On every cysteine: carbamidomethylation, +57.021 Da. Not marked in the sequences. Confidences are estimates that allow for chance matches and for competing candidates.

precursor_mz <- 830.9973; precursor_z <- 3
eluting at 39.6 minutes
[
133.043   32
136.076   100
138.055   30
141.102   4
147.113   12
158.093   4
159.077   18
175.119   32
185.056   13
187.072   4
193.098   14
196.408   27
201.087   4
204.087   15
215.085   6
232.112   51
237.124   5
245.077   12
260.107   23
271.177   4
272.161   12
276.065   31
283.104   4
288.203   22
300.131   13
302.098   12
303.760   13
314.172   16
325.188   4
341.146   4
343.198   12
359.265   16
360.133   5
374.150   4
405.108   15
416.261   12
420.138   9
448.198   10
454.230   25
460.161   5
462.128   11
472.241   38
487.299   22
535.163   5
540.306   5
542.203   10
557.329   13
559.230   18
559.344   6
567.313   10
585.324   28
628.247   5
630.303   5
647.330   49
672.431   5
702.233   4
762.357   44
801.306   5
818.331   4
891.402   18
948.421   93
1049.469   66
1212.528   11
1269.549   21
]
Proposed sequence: CVNGQCVCDEGYTGEDCAQLR
Estimated confidence: 0.99
Modifications: only the fixed ones
Molecular formula: C96H151N31O39S4
Precursor error: +1.3 ppm
Share of listed intensity explained: 69%
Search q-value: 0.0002
Protein's organism: Equus caballus
Precursor neutral mass: 2489.970 Da
Stretches of unproven order: C1-V2, G4-Q5, C6-V7, C8-E10
Annotation: 133.043 a1 | 136.076 imm Y | 158.093 y1-17 | 159.077 int TG | 175.119 y1 | 187.072 int EG | 232.112 a2 | 245.077 int DE | 260.107 b2 | 271.177 y2-17 | 276.065 int CD | 288.203 y2 | 300.131 int NGQ | 302.098 int DEG | 360.133 int CAQ | 374.150 b3 | 405.108 int CDE | 416.261 y3 | 420.138 int CVC | 460.161 int NGQC | 462.128 int CDEG | 487.299 y4 | 535.163 int CVCD | 542.203 b5-17 | 559.230 b5 | 630.303 y5-17 | 647.330 y5 | 702.233 b6-17 | 762.357 y6 | 801.306 b7-17 | 818.331 b7 | 891.402 y7 | 948.421 y8 | 1049.469 y9 | 1212.528 y10 | 1269.549 y11

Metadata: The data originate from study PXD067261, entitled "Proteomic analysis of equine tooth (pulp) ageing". This sample is of Equus caballus origin. The digest was prepared with trypsin. Acquisition instrument: Q Exactive HF.